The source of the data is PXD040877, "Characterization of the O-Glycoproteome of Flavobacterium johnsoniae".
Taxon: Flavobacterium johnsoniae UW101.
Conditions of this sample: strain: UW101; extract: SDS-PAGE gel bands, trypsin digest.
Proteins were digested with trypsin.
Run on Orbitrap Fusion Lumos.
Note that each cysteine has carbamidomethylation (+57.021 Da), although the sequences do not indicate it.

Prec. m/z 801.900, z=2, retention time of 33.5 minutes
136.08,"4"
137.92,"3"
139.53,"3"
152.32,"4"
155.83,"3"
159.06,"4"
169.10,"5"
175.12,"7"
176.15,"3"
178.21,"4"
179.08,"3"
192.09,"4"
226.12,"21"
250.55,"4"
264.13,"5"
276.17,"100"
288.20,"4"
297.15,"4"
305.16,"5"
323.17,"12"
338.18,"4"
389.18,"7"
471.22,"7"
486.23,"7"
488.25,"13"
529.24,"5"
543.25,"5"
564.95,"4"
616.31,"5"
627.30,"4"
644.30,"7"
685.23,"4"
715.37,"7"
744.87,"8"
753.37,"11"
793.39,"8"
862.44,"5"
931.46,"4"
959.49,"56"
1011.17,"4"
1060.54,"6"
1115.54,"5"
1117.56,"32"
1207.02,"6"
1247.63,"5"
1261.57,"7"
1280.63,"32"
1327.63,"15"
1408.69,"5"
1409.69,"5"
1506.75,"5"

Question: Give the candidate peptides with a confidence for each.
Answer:
* PPQYGTPFAGVPDTR 0.99

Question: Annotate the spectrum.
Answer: 175.12 y(1) | 276.17 y(2) | 488.25 y(4) | 715.37 y(7) | 862.44 y(8) | 959.49 y(9) | 1060.54 y(10) | 1117.56 y(11) | 1280.63 y(12) | 1408.69 y(13) | 753.37 y(14)(2+) | 323.17 b(3) | 486.23 b(4) | 543.25 b(5) | 644.30 b(6) | 1115.54 b(11) | 1327.63 b(13) | 471.22 y(4)-NH3 | 305.16 b(3)-H2O | 616.31 a(6) | 793.39 p-NH3(2+) | 226.12 int. PQ | 389.18 int. PQY | 136.08 Y immonium | 1409.69 y(13) 13C